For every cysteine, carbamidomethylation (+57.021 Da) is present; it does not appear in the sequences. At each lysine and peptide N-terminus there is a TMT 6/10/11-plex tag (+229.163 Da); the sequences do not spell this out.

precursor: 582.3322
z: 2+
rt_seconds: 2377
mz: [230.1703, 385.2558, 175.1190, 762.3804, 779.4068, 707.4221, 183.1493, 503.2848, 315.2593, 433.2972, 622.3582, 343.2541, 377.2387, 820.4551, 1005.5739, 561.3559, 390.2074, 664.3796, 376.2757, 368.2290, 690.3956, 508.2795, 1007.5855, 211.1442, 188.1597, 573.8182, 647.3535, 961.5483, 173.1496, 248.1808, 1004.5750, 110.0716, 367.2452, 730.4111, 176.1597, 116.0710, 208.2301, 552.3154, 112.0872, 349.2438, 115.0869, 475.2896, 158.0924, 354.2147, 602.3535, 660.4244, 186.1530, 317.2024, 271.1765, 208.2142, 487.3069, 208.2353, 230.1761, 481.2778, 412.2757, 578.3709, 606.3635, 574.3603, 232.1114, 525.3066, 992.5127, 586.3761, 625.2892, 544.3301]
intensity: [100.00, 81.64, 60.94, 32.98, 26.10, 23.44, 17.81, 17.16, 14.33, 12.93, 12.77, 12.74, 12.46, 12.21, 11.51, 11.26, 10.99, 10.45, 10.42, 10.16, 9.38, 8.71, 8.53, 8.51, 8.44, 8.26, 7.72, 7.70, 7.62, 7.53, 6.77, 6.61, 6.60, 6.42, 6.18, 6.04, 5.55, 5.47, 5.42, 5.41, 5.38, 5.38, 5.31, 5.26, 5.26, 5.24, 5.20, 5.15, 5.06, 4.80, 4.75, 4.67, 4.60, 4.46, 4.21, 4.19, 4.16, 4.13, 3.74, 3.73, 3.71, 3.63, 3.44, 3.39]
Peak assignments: 175.1190 = y1 +R, 385.2558 = y3 +PI, 377.2387 = b1 +F, 508.2795 = b2 +M, 664.3796 = b3 +R, 779.4068 = b4 +D, 390.2074 = b4 2+, 158.0924 = y1-NH3, 271.1765 = y2-NH3, 367.2452 = y3-H2O, 368.2290 = y3-NH3, 647.3535 = b3-NH3, 762.3804 = b4-NH3, 349.2438 = a1, 573.8182 = prec-NH3 2+, 112.0872 = immonium R-NH3, 230.1703 = intact tag
Possible identities: {"FMRDPIR": "probable, 95%"}
Modifications: only the fixed ones
Precursor mass error: +1.3 ppm
Matched intensity: 53%
Observed mass: 1162.650 Da

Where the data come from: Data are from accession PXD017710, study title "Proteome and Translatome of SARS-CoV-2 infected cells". organism=Homo sapiens. Sample conditions: run type: fraction series; material: cells; fraction: 6. The peptides come from proteins digested with trypsin. Instrument and fragmentation method: Q Exactive HF, HCD.